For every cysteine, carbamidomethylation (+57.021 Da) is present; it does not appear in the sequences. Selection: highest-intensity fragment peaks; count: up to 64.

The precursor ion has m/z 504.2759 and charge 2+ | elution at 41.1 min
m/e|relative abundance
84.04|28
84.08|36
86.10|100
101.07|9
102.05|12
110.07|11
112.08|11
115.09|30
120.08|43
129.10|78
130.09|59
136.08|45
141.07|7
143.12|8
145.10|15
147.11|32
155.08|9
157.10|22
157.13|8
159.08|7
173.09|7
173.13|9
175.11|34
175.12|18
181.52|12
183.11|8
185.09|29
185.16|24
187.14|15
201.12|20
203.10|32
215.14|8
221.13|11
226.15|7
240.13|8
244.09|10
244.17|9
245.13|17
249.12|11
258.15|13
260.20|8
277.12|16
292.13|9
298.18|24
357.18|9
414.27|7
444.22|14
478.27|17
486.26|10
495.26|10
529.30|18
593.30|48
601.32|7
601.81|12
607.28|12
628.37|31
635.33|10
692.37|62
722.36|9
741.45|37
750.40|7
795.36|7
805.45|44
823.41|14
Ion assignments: 147.11 -> y1, 260.20 -> y2, 478.27 -> y4, 593.30 -> y5, 692.37 -> y6, 805.45 -> y7, 203.10 -> b2, 601.32 -> b6, 129.10 -> y1-H2O, 130.09 -> y1-NH3, 414.27 -> y4-CH4SO, 529.30 -> y5-CH4SO, 628.37 -> y6-CH4SO, 741.45 -> y7-CH4SO, 185.09 -> b2-H2O, 298.18 -> b3-H2O, 175.11 -> a2, 84.08 -> immonium K-NH3, 86.10 -> immonium L/I
Peptide matches:
- TTLVDAM(+15.99)LK (0.99)
Modified residues: oxidation on M7 | Calculated monoisotopic mass: 1006.5369 Da | Matched intensity: 53% | Bonds covered: 7 of 8 | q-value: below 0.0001 | Taxon: Pisum sativum | Measured neutral mass: 1006.537 Da

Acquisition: Material from Lathyrus oleraceus was analysed. Digestion enzyme: trypsin. Spectra from Orbitrap Eclipse.